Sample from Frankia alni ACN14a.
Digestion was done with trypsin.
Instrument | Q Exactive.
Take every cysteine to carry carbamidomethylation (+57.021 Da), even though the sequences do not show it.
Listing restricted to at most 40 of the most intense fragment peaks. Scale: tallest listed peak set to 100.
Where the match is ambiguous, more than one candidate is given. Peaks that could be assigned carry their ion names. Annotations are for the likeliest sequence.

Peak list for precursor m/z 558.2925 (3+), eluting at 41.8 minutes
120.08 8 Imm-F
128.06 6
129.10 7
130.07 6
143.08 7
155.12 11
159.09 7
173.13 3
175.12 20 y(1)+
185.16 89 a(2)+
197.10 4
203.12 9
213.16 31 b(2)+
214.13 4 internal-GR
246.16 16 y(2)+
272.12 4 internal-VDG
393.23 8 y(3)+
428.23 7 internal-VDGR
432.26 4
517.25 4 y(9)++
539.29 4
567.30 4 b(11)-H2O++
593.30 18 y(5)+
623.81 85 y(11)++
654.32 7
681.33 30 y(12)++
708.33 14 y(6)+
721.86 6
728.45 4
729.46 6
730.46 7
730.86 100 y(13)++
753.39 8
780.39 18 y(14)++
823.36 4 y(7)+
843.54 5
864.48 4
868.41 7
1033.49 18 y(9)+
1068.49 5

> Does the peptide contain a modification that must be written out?
No reportable modification.

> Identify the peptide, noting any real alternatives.
LVVDGRPIDDAEFAR
P(correct): 99%
Other possibilities: n/a

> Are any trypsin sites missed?
None present.

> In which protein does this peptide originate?
tetrahydrofolate synthase (folC, Q0RPH0), residues 93 to 107.

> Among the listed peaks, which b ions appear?
b2.